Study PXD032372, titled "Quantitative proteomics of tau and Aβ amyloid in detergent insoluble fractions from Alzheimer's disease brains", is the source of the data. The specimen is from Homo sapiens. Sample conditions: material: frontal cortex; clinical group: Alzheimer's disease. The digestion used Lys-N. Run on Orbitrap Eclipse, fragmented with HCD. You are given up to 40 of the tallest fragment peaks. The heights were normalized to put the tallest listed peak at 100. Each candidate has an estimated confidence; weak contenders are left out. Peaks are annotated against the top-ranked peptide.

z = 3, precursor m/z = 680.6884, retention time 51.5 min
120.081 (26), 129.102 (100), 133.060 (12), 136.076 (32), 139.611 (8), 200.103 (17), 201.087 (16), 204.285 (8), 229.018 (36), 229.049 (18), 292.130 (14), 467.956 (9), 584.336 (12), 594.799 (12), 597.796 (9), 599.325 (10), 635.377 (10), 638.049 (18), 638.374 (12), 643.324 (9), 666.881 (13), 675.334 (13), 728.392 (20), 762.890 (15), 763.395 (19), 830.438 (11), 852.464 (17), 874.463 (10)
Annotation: 852.46 = y7, 584.34 = b5, 728.39 = b7, 594.80 = b11^2+, 643.32 = b12^2+, 830.44 = b15^2+, 200.10 = y2-18, 201.09 = y2-17, 120.08 = imm F, 136.08 = imm Y
Suggested sequence: KLVDQSGPPHEPKFVYQA
How sure: very likely
Backbone bonds with an ion: 5 of 17 | From protein: Double-stranded RNA-specific adenosine deaminase (ADAR, P55265) | Protein positions: 745-762 | Stretches of unproven order: K1-Q5, S6-G7, P8-E11, K13-V15, Y16-A18